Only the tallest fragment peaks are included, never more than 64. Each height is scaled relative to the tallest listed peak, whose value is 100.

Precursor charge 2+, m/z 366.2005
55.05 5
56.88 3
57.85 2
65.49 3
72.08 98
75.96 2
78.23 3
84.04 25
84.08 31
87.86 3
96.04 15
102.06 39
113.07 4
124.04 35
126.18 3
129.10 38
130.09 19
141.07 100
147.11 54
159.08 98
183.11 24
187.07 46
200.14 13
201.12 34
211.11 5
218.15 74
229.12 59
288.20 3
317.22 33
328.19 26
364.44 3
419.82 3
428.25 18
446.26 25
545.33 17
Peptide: GEVEVAK
Reliability: high
PTMs: none; Monoisotopic mass: 730.3861 Da; Precursor mass error: +0.4 ppm; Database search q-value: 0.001; From protein: (thale cress) hypothetical protein (AXX17_At3g09720, A0A384KII4); Position in protein: 125-131; Species: Arabidopsis thaliana
What each peak is:
147.11	y1
218.15	y2
317.22	y3
446.26	y4
545.33	y5
187.07	b2
129.10	y1-H2O
130.09	y1-NH3
200.14	y2-H2O
201.12	y2-NH3
428.25	y4-H2O
159.08	a2
211.11	internal-EV-H2O
229.12	internal-EV
328.19	internal-VEV
72.08	imm. V
84.04	imm. E-H2O
84.08	imm. K-NH3
102.06	imm. E

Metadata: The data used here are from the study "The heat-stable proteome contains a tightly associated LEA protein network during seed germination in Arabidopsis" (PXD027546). The sample originates from Arabidopsis thaliana. Heat-stable protein fraction (95 °C, 10 min); filter-aided urea digestion with trypsin/Lys-C; C18 desalting; nanoLC on a PepMap C18 25 cm column with a 120 min gradient; Q Exactive HF, data-dependent top-10 positive-mode acquisition. Experimental condition: strain: Col-0; genotype: wild type; extract: heat-stable protein fraction. Digest: trypsin. Recorded with HCD fragmentation (instrument: Q Exactive HF).